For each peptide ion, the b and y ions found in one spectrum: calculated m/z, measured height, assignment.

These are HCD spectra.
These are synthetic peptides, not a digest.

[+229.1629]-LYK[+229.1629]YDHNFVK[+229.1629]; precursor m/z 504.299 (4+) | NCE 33
> 343.254 (20) = b1+
> 376.276 (629) = y1+
> 426.913 (320) = b6+++
> 432.291 (80) = b3++
> 437.261 (40) = y5++
> 464.927 (779) = b7+++
> 475.344 (579) = y2+
> 513.823 (40) = b4++
> 513.950 (160) = b8+++
> 546.973 (20) = b9+++
> 571.337 (999) = b5++
> 622.413 (280) = y3+
> 639.866 (390) = b6++
> 696.887 (80) = b7++
> 736.456 (80) = y4+
> 770.422 (10) = b8++

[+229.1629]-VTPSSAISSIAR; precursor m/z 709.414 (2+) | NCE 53
> 175.119 (999) = y1+
> 246.156 (190) = y2+
> 329.239 (999) = b1+
> 359.240 (80) = y3+
> 430.286 (659) = b2+
> 533.304 (100) = y5+
> 614.371 (140) = b4+
> 646.388 (50) = y6+
> 701.403 (360) = b5+
> 717.425 (40) = y7+
> 772.440 (280) = b6+
> 804.457 (40) = y8+
> 885.524 (30) = b7+
> 891.489 (50) = y9+
> 988.542 (70) = y10+

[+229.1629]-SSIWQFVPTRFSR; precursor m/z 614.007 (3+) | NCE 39
> 175.119 (380) = y1+
> 317.202 (48) = b1+
> 382.214 (190) = y6++
> 404.234 (238) = b2+
> 409.219 (95) = y3+
> 431.748 (48) = y7++
> 505.283 (95) = y8++
> 517.318 (999) = b3+
> 662.352 (143) = y10++
> 703.398 (523) = b4+
> 716.401 (48) = b10++
> 762.410 (95) = y12++
> 763.421 (285) = y6+
> 831.456 (523) = b5+
> 833.451 (190) = b12++
> 978.525 (143) = b6+
> 1009.558 (48) = y8+
> 1077.593 (48) = b7+

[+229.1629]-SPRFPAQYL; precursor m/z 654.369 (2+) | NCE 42
> 132.102 (283) = y1+
> 295.165 (434) = y2+
> 317.202 (999) = b1+
> 359.216 (151) = b4++
> 407.742 (170) = b5++
> 423.224 (57) = y3+
> 443.261 (302) = b6++
> 507.290 (811) = b7++
> 570.356 (189) = b3+
> 588.822 (75) = b8++
> 591.314 (226) = y5+
> 717.424 (38) = b4+
> 738.382 (94) = y6+
> 814.477 (38) = b5+
> 885.514 (189) = b6+
> 991.536 (415) = y8+
> 1013.573 (189) = b7+

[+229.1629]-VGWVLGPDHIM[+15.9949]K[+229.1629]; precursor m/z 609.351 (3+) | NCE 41
> 329.239 (263) = b1+
> 376.276 (456) = y1+
> 386.260 (403) = b2+
> 387.231 (70) = y4++
> 521.781 (35) = y7++
> 523.311 (245) = y2+
> 572.339 (806) = b3+
> 595.830 (158) = b9++
> 636.395 (105) = y3+
> 671.408 (999) = b4+
> 773.454 (18) = y4+
> 784.492 (403) = b5+
> 841.513 (333) = b6+
> 1053.593 (333) = b8+

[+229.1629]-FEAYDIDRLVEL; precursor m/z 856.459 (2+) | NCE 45
> 132.102 (70) = y1+
> 261.145 (20) = y2+
> 360.213 (20) = y3+
> 377.239 (529) = b1+
> 506.281 (819) = b2+
> 568.303 (30) = y9++
> 577.318 (649) = b3+
> 620.314 (60) = b8++
> 629.398 (380) = y5+
> 740.382 (200) = b4+
> 744.425 (320) = y6+
> 855.409 (999) = b5+
> 857.509 (220) = y7+
> 968.493 (60) = b6+
> 972.536 (20) = y8+
> 1083.520 (180) = b7+
> 1135.599 (20) = y9+
> 1206.636 (40) = y10+
> 1335.679 (20) = y11+

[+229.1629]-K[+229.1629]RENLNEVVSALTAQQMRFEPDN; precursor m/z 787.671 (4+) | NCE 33
> 133.061 (120) = y1+
> 248.088 (100) = y2+
> 345.140 (699) = y3+
> 448.266 (120) = b7+++
> 481.289 (180) = b8+++
> 514.312 (170) = b9+++
> 543.323 (190) = b10+++
> 638.379 (120) = b13+++
> 671.896 (240) = b7++
> 721.430 (300) = b8++
> 770.964 (270) = b9++
> 777.353 (90) = y6+
> 814.480 (300) = b10++
> 843.144 (210) = b18+++
> 849.999 (589) = b11++
> 892.167 (90) = b19+++
> 906.541 (300) = b12++
> 908.393 (110) = y7+
> 935.181 (999) = b20+++
> 1005.874 (240) = b22+++
> 1036.452 (110) = y8+
> 1164.510 (80) = y9+
> 1235.547 (90) = y10+

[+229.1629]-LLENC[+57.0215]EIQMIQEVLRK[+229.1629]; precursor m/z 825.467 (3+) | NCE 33
> 343.254 (999) = b1+
> 372.768 (310) = y4++
> 376.276 (500) = y1+
> 437.290 (60) = y5++
> 456.338 (460) = b2+
> 501.319 (150) = y6++
> 532.377 (60) = y2+
> 557.861 (140) = y7++
> 585.381 (509) = b3+
> 623.381 (180) = y8++
> 645.461 (80) = y3+
> 687.410 (250) = y9++
> 699.424 (240) = b4+
> 743.952 (410) = y10++
> 808.474 (160) = y11++
> 859.455 (170) = b5+
> 873.572 (130) = y5+
> 888.489 (250) = y12++
> 945.511 (509) = y13++
> 988.497 (470) = b6+
> 1010.032 (420) = y14++
> 1050.063 (130) = b15++
> 1066.574 (699) = y15++
> 1101.581 (230) = b7+
> 1229.640 (160) = b8+
> 1245.755 (110) = y8+
> 1360.680 (50) = b9+
> 1373.814 (80) = y9+
> 1473.764 (40) = b10+

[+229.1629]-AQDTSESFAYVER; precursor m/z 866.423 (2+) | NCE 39
> 175.119 (999) = y1+
> 301.207 (460) = b1+
> 304.162 (110) = y2+
> 403.230 (100) = y3+
> 429.266 (240) = b2+
> 544.293 (649) = b3+
> 566.293 (80) = y4+
> 637.330 (100) = y5+
> 645.341 (290) = b4+
> 732.373 (230) = b5+
> 784.399 (90) = y6+
> 861.415 (400) = b6+
> 871.431 (220) = y7+
> 948.447 (480) = b7+
> 1000.473 (60) = y8+
> 1087.505 (90) = y9+
> 1095.516 (180) = b8+
> 1166.553 (180) = b9+
> 1188.553 (290) = y10+
> 1303.580 (50) = y11+
> 1329.616 (30) = b10+
> 1431.639 (40) = y12+